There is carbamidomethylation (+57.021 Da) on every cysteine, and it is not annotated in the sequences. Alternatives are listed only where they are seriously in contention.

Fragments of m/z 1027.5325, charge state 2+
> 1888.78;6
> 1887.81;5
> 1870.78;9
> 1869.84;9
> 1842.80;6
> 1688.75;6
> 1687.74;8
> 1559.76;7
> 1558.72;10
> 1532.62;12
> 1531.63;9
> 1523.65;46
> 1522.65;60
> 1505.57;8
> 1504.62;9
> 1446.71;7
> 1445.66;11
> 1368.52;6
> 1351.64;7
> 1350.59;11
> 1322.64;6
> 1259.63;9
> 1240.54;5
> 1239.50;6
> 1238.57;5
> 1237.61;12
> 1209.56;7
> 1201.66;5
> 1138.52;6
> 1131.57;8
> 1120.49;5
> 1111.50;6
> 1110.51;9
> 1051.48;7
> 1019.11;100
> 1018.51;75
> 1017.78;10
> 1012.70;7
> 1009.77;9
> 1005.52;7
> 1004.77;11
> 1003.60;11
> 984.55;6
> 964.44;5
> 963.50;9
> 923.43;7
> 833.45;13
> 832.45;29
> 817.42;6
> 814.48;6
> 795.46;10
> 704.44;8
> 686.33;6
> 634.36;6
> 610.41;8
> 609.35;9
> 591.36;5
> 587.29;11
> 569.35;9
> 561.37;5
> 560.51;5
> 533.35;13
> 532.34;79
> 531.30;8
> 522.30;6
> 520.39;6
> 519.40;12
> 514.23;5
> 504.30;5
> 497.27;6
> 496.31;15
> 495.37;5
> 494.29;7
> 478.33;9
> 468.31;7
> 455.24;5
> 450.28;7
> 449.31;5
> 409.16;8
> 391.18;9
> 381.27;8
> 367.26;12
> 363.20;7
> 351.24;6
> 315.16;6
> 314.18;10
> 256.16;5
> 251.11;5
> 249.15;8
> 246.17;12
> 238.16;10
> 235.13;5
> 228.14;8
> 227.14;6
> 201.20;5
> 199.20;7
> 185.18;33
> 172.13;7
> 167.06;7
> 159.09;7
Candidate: R[+10.0083]AEEIWQQSVIGDYLAR[+10.0083], confident
Molecular formula: C78[13C]12H140N18[15N]8O28
Backbone bonds with an ion: 13 of 16
Protein: Nucleolar transcription factor 1 (UBTF, P17480)
Position in protein: 487-503
Protein's organism: Homo sapiens
Stretches of unproven order: R1-A2, G12-D13, Y14-L15
Identified fragments:
  159.09 immonium W
  167.06 y1-H2O
  185.18 y1
  238.16 b2
  256.16 y2
  351.24 y3-H2O
  367.26 b3
  468.31 a4
  478.33 b4-H2O
  496.31 b4
  497.27 b4 13C
  514.23 y4-H2O
  532.34 y4
  533.35 y4 13C
  591.36 b5-H2O
  609.35 b5
  686.33 y6-H2O
  704.44 y6
  795.46 b6
  817.42 y7
  923.43 b7
  1003.60 y9
  1018.51 parent-H2O^2
  1051.48 b8
  1120.49 b9-H2O
  1131.57 y10
  1138.52 b9
  1237.61 b10
  1238.57 b10 13C
  1259.63 y11
  1350.59 b11
  1351.64 b11 13C
  1445.66 y12
  1446.71 y12 13C
  1522.65 b13
  1523.65 b13 13C
  1558.72 y13
  1559.76 y13 13C
  1869.84 b16
  1870.78 b16 13C

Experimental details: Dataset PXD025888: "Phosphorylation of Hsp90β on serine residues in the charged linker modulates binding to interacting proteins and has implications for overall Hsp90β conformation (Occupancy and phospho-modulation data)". Sampled organism(s): Homo sapiens. Acquisition was done on Orbitrap Fusion. Fragment m/z values are accurate only to about 0.5.